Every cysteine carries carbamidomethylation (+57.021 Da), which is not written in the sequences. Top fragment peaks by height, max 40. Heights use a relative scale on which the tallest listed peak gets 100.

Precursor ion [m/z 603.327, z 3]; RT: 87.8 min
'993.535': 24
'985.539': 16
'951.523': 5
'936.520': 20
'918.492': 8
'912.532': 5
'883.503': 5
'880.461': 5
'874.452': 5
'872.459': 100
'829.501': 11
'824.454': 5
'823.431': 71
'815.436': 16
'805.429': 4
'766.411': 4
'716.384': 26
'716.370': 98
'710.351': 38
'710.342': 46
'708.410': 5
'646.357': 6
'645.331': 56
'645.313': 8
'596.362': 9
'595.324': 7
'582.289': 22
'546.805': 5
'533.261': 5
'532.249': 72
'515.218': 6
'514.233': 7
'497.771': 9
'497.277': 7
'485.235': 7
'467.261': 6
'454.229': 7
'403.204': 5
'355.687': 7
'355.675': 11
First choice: DPQLQQLIGVALENNR [0.99]
PTMs: none | Formula: C77H130N24O26 | Monoisotopic mass: 1806.9588 Da | Backbone bonds with an ion: 10 of 15 | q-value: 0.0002 | Stretches of unproven order: D1-L4, N14-R16
Marked peaks:
403.204: y_3
532.249: y_4
645.331: y_5
716.370: y_6
815.436: y_7
872.459: y_8
985.539: y_9
454.229: b_4
582.289: b_5
710.342: b_6
823.431: b_7
936.520: b_8
993.535: b_9
514.233: y_4-H2O
515.218: y_4-NH3
805.429: b_7-H2O
918.492: b_8-H2O
467.261: internal PQLQ
595.324: internal PQLQQ

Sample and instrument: Enzyme: trypsin. Instrument = timsTOF HT.